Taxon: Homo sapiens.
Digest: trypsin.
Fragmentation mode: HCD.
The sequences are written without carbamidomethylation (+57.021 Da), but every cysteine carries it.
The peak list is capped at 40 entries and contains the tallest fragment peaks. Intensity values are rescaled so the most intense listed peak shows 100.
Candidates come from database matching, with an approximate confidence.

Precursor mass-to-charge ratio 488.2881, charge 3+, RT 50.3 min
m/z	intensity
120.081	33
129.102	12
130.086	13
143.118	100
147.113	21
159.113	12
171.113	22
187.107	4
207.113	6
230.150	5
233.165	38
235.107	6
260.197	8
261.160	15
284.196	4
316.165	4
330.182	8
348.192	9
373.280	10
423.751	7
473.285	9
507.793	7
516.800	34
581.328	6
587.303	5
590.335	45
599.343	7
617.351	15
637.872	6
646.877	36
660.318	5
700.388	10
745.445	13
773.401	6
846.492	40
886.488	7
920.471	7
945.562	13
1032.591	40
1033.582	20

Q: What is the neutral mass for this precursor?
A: 1461.842 Da [(m/z − 1.00728) × 3].

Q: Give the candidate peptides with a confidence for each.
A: GLLFSVTKQ[+0.9840]DLLK - 99%

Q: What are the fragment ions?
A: imm. F 120.08, y1-18 129.10, y1-17 130.09, a2 143.12, y1 147.11, internal SV-28 159.11, b2 171.11, internal SV 187.11, internal FS-28 207.11, internal TK 230.15, internal LF-28 233.17, internal FS 235.11, y2 260.20, internal LF 261.16, b3 284.20, internal LFS-18 330.18, internal LFS 348.19, y3 373.28, y8(2+) 473.29, y9-18(2+) 507.79, y9(2+) 516.80, y10-18(2+) 581.33, y10(2+) 590.34, y5-18 599.34, y5 617.35, y11-18(2+) 637.87, y11(2+) 646.88, y6 745.45, y8 945.56, y9 1032.59

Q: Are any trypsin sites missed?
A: The sequence shows 1: after K8.

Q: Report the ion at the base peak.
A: mz=143.118; ion=a2; description=the first 2 residues (GL), charge 1+, minus CO